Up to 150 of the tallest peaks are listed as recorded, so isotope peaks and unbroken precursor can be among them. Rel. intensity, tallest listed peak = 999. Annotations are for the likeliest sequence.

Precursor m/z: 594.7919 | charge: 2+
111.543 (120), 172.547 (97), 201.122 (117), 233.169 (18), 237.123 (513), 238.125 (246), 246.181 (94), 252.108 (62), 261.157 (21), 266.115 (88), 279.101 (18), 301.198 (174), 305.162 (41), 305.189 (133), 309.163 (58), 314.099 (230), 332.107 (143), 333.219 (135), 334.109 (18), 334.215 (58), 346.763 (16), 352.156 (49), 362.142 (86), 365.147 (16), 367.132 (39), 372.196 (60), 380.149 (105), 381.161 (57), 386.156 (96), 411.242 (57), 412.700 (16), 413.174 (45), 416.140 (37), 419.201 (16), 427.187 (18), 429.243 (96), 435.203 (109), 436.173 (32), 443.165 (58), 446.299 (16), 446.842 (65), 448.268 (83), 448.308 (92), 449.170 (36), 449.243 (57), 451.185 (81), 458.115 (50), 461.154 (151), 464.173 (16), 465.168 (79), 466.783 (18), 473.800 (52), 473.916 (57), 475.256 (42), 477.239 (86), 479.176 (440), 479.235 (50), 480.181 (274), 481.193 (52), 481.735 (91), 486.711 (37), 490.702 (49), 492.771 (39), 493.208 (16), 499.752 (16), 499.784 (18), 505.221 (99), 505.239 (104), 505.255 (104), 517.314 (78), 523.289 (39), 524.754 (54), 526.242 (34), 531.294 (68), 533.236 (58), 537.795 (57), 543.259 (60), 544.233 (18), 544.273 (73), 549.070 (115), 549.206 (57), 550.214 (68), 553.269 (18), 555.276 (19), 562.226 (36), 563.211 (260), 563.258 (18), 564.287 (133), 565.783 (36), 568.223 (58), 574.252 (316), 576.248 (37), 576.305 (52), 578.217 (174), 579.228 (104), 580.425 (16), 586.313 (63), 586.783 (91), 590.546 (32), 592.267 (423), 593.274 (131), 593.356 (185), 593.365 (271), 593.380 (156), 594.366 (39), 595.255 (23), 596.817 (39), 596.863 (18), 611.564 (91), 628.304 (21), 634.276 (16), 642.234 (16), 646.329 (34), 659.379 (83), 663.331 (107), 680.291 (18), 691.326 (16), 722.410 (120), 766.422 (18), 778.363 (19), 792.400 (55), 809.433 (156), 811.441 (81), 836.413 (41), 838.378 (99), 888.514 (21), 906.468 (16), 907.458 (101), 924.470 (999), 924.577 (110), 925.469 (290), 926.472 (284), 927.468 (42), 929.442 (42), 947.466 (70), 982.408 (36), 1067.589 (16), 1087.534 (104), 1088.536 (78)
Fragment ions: y(3) at 333.219, y(4) at 446.299, y(6) at 722.410, y(7) at 809.433, y(8) at 924.470, y(9) at 1087.534, y(9)++ at 544.273, b(3) at 380.149, y(7)-NH3 at 792.400, y(8)-H2O at 906.468, y(8)-NH3 at 907.458, b(3)-H2O at 362.142, b(4)-H2O at 449.170, b(5)-H2O at 578.217, b(7)-H2O at 838.378, a(2) at 237.123, a(3) at 352.156, internal DSE-H2O at 314.099, internal DSE at 332.107, internal SEFL at 477.239, internal DSEF at 479.176, internal DSEF M+1 at 480.181, y(8) M+1 at 925.469, y(8) M+2 at 926.472, y(8) M+3 at 927.468, y(9) M+1 at 1088.536
Top candidate: TYDSEFLVSK [0.98]
Modifications: none
Formula: C54H81N11O19
Share of listed intensity explained: 38%
Source protein: Uncharacterized protein (A0AC11BDH1)
Protein's organism: Ovis aries
Residues whose order the peaks leave open: E5-F6, V8-K10

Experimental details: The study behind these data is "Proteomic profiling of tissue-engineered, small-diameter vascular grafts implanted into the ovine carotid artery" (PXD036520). The sample material stems from Ovis aries. Proteomic profiling of biodegradable small-diameter tissue-engineered vascular grafts explanted from the sheep carotid artery after long-term implantation, to find molecular signatures of graft remodelling or failure. Grafts are compared with intact contralateral carotid arteries from the same animals. The digestion used trypsin. The mass spectrometer was timsTOF Pro.